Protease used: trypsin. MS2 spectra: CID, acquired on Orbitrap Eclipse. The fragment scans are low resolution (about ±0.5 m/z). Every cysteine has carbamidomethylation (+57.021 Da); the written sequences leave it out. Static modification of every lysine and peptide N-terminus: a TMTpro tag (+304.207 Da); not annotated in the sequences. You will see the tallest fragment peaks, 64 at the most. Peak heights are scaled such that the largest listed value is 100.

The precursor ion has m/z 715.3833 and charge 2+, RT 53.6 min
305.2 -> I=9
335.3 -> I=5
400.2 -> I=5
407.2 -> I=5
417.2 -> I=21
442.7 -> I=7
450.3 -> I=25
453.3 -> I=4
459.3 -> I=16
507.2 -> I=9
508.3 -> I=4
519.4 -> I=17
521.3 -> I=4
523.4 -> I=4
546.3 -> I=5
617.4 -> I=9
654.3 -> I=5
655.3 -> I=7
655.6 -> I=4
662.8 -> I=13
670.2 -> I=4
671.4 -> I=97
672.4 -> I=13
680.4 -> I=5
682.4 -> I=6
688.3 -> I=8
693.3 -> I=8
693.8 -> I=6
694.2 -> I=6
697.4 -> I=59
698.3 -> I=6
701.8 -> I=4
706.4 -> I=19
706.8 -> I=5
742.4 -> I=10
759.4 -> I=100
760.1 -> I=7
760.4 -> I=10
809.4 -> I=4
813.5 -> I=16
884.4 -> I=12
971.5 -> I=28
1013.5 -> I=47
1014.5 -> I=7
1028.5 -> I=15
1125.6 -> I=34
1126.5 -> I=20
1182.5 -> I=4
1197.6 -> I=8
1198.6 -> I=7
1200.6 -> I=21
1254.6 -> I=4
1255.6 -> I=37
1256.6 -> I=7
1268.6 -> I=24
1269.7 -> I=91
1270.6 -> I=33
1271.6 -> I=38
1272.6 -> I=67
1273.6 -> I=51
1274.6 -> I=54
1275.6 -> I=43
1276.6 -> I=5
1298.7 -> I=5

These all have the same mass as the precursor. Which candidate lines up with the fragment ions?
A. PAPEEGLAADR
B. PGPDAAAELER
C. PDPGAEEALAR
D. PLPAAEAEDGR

B, i.e. PGPDAAAELER.

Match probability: 0.99
Marked peaks: 759.4: y7+, 671.4: b4+, 1013.5: b8+, 1255.6: b10+, 971.5: y9+, 417.2: y3+, 706.4: p-H2O++, 813.5: b6+, 459.3: b2+, 1028.5: y10+, 672.4: b4+ iso1, 884.4: b7+, 742.4: b5+, 617.4: y5+, 688.3: y6+, 1256.6: b10+ iso1, 1014.5: b8+ iso1, 546.3: y4+, 400.2: y3-NH3+